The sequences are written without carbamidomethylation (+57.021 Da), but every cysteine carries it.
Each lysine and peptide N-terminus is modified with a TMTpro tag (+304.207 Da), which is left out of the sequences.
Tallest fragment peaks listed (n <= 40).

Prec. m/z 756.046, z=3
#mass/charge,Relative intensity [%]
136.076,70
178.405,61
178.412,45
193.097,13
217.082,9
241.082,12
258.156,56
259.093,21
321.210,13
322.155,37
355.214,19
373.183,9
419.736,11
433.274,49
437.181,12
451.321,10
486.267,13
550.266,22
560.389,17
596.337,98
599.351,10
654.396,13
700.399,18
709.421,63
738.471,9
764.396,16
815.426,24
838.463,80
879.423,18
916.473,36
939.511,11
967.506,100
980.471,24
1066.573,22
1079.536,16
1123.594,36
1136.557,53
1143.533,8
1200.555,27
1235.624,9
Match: QYLEEVGYTDTILDM[Oxidation]R (very high, 99%)
Mods: oxidation on M15 | Theoretical neutral mass: 2265.1160 Da | Share of listed intensity explained: 82% | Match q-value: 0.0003 | Order not shown by the fragments: T11-I12, M15-R16
Fragment matches: 136.076: imm(Y); 217.082: internal TD; 241.082: internal EE-H2O; 258.156: y2-CH4SO; 259.093: internal EE; 322.155: y2; 373.183: y3-CH4SO; 433.274: b1; 437.181: y3; 486.267: y4-CH4SO; 550.266: y4; 596.337: b2; 599.351: y5-CH4SO; 700.399: y6-CH4SO; 709.421: b3; 764.396: y6; 815.426: y7-CH4SO; 838.463: b4; 879.423: y7; 916.473: y8-CH4SO; 939.511: a5; 967.506: b5; 980.471: y8; 1066.573: b6; 1079.536: y9-CH4SO; 1123.594: b7; 1136.557: y10-CH4SO; 1143.533: y9; 1200.555: y10; 1235.624: y11-CH4SO

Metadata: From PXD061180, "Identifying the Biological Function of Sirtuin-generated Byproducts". The sample derives from Homo sapiens. The proteins were cleaved with trypsin. These are HCD spectra acquired on Orbitrap Fusion Lumos.